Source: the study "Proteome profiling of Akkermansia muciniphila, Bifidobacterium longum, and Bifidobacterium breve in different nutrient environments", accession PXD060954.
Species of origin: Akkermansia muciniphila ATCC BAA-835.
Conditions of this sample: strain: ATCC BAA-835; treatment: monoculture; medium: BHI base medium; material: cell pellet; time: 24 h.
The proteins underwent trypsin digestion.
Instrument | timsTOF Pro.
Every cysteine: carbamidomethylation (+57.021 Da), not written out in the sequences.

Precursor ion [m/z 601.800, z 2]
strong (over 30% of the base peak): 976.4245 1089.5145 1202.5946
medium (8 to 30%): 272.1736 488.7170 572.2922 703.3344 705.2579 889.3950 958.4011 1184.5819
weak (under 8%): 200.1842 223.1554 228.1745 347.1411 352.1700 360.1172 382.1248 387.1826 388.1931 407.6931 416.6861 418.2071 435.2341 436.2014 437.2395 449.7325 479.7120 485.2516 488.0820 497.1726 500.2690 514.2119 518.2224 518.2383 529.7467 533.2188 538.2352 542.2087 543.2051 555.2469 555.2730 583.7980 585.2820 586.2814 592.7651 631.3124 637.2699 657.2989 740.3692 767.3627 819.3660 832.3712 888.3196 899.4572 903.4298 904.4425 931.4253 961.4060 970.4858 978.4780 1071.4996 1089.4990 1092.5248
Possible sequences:
  IISGEMHYPR: high, 99%
Matched intensity: 78%
Bonds covered: 8 of 9
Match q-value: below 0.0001
Species: Akkermansia muciniphila
Measured neutral mass: 1201.585 Da
Peak identities:
272.1736 y2
352.1700 y5(2+)
407.6931 y6-18(2+)
416.6861 y6(2+)
418.2071 y3-17
435.2341 y3
436.2014 y7-18(2+)
479.7120 y8-18(2+)
488.7170 y8(2+)
500.2690 b5
555.2730 y4-17
572.2922 y4
631.3124 b6
703.3344 y5
832.3712 y6
889.3950 y7
903.4298 a8
931.4253 b8
958.4011 y8-18
976.4245 y8
1071.4996 y9-18
1089.5145 y9
1202.5946 prec